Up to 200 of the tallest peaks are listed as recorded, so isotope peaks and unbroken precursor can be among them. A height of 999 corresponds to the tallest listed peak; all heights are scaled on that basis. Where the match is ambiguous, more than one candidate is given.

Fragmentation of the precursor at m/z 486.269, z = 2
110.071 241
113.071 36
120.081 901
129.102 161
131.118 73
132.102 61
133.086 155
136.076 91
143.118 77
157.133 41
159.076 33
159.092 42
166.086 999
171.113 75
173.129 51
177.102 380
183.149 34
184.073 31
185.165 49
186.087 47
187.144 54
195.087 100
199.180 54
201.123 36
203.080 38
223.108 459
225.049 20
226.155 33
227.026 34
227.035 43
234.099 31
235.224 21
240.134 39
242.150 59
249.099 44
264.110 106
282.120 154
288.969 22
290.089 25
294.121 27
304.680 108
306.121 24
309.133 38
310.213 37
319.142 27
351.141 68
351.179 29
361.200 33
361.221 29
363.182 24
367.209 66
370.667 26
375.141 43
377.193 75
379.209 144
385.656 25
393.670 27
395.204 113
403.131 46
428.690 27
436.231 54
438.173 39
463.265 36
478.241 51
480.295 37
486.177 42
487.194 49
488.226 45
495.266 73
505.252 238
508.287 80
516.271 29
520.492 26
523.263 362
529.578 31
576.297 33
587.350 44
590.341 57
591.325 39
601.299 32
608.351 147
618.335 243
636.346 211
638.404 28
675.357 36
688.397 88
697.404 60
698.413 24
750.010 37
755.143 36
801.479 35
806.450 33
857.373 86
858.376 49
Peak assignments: 110.071 -> imm H, 120.081 -> imm F, 143.118 -> internal-LG-CO, 166.086 -> y(1), 171.113 -> internal-LG, 173.129 -> internal-SI-CO, 195.087 -> internal-HG, 201.123 -> internal-SI, 223.108 -> y(2), 242.150 -> b(2), 264.110 -> internal-HGS-H2O, 282.120 -> internal-HGS, 361.200 -> b(3)-H2O, 379.209 -> b(3), 395.204 -> internal-HGSI, 436.231 -> b(4), 495.266 -> a(5), 505.252 -> b(5)-H2O, 523.263 -> b(5), 608.351 -> a(6), 618.335 -> b(6)-H2O, 636.346 -> b(6), 806.450 -> b(8)
What it could be: {"LQHGSILGF": 0.99}
Mods: none
Share of listed intensity explained: 58%
Cleavages seen: 7 of 8
Neutral mass: 970.523 Da
Order taken from the database: L1-Q2

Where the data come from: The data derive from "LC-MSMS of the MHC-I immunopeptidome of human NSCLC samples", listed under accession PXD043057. The biological source of the sample is Homo sapiens. Protease digestion: not performed. The data come from orbitrap.